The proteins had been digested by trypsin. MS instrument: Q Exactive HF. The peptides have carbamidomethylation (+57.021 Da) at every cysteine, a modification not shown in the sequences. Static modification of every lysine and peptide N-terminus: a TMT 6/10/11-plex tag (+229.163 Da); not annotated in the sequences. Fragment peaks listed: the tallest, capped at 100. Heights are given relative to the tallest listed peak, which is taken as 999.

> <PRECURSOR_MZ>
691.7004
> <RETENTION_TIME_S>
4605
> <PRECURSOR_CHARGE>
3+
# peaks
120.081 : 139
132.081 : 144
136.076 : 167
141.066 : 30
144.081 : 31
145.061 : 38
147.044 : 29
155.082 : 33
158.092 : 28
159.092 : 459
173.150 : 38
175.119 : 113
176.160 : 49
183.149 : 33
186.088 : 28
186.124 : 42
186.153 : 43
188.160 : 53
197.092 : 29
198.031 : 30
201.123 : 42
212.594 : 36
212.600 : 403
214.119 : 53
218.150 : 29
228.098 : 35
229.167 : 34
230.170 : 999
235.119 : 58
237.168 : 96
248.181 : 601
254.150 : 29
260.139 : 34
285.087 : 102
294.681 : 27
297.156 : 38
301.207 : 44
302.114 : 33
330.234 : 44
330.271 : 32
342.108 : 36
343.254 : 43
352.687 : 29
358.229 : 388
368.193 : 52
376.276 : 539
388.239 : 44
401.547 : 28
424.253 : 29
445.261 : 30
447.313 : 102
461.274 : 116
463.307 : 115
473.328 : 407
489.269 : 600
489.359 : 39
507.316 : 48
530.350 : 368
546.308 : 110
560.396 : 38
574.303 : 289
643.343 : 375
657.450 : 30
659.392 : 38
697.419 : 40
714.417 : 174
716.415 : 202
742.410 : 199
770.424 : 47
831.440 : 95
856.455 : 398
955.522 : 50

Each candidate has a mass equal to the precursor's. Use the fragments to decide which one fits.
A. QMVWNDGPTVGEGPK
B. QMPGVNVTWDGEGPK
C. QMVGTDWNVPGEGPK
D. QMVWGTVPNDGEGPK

Chosen: B (QMPGVNVTWDGEGPK).

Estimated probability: 99%
Fragment assignments:
| m/z | ion |
|---|---|
| 376.276 | y1 |
| 473.328 | y2 |
| 237.168 | y2^2+ |
| 530.350 | y3 |
| 659.392 | y4 |
| 716.415 | y5 |
| 831.440 | y6 |
| 358.229 | b1 |
| 489.269 | b2 |
| 643.343 | b4 |
| 742.410 | b5 |
| 856.455 | b6 |
| 955.522 | b7 |
| 330.234 | a1 |
| 461.274 | a2 |
| 714.417 | a5 |
| 155.082 | internal PG |
| 186.124 | internal VN-28 |
| 201.123 | internal VT |
| 214.119 | internal VN |
| 254.150 | internal PGV |
| 302.114 | internal WD |
| 368.193 | internal PGVN |
| 159.092 | Imm-W |
| 230.170 | cleaved tag |